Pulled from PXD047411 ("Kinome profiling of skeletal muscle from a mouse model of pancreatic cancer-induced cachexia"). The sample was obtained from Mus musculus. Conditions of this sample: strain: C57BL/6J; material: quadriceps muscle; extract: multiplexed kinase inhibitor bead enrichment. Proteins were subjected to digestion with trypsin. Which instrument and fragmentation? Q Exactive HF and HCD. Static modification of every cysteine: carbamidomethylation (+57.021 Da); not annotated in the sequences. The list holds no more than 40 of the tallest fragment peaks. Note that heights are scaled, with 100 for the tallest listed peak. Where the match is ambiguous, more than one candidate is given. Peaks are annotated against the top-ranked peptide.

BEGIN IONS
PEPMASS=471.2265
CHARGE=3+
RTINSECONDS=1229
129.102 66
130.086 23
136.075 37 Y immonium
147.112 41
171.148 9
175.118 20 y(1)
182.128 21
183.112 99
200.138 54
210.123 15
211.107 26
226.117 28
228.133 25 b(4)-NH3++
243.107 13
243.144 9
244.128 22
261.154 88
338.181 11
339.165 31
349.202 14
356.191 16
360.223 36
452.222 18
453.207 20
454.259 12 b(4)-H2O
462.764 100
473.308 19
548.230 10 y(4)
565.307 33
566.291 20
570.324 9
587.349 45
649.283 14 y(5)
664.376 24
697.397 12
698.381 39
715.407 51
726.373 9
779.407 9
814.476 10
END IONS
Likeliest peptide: KELTYQTEEDR
Estimated confidence: fair
Measured neutral mass: 1410.658 Da